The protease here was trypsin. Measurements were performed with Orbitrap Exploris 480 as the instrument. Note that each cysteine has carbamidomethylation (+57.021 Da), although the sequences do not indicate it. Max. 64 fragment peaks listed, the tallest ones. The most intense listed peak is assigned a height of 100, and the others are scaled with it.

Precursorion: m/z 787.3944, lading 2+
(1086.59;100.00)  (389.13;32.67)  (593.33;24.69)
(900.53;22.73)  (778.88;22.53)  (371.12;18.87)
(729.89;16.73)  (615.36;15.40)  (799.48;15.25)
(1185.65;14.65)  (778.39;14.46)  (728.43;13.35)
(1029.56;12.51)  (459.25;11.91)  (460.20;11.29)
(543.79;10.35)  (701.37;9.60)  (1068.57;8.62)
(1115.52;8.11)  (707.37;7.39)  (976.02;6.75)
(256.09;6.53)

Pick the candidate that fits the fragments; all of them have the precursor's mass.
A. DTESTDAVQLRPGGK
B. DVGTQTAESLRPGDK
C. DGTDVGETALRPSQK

C, sequence DGTDVGETALRPSQK.

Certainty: 0.99
What each peak is: 256.09 is b3-18, 371.12 is b4-18, 389.13 is b4, 459.25 is y4, 543.79 is y10^2, 593.33 is y11^2, 615.36 is y5, 701.37 is y13^2, 728.43 is y6, 729.89 is y14^2, 778.39 is parent-18^2, 778.88 is parent-17^2, 799.48 is y7, 900.53 is y8, 1029.56 is y9, 1068.57 is y10-18, 1086.59 is y10, 1115.52 is b11, 1185.65 is y11